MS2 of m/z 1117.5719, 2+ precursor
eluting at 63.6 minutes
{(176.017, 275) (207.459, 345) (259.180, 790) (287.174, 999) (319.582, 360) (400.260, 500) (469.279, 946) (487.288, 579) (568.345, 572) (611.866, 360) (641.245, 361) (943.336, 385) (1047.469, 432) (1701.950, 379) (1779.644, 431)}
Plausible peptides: {"[Delta:H(2)C(2)]-IFLSVLFNINPENADNPYK": "40%"}
Peak annotations: y9 at 1047.469, b2 at 287.174, b3 at 400.260, b4 at 487.288, b4-H2O at 469.279, b5-H2O at 568.345, a2 at 259.180

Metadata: Species sampled: Flavobacterium johnsoniae UW101. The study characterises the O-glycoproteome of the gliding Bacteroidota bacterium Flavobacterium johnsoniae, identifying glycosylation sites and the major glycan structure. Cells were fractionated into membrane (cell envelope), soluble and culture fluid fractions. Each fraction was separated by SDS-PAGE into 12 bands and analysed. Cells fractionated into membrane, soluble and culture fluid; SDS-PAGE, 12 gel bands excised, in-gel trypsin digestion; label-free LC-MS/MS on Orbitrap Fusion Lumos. Experimental condition: strain: UW101; material: soluble fraction; extract: SDS-PAGE gel bands, trypsin digest. Protein cleavage by trypsin. Instrument = Orbitrap Fusion Lumos.